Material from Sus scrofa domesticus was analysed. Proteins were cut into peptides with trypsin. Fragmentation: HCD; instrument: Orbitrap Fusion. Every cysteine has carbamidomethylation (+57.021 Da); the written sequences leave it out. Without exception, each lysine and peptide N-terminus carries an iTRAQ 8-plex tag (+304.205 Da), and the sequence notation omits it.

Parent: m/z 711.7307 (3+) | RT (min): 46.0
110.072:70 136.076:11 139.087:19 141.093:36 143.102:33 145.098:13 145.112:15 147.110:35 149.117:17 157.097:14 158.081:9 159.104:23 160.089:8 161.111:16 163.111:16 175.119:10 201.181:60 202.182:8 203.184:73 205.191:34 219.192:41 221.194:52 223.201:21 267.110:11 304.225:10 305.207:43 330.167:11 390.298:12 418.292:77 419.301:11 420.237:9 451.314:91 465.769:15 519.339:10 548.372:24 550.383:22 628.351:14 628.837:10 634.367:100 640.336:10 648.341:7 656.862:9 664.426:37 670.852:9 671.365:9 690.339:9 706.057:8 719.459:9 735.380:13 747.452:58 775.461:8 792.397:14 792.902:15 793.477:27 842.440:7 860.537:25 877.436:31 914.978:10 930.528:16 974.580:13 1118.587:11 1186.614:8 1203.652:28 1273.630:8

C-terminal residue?
K, lysine.

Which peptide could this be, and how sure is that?
LTDIINNDHENVK
Match confidence: 99%

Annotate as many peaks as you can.
451.314 (y1+); 550.383 (y2+); 664.426 (y3+); 793.477 (y4+); 930.528 (y5+); 465.769 (y5++); 1273.630 (y8+); 418.292 (b1+); 519.339 (b2+); 634.367 (b3+); 747.452 (b4+); 860.537 (b5+); 974.580 (b6+); 1203.652 (b8+); 670.852 (b9++); 735.380 (b10++); 792.397 (b11++); 775.461 (y4-H2O+); 1186.614 (b8-NH3+); 390.298 (a1+); 719.459 (a4+); 706.057 (precursor-NH3+++); 267.110 (internal-HE); 330.167 (internal-TDI); 110.072 (imm H); 792.902 (b11++ M+1)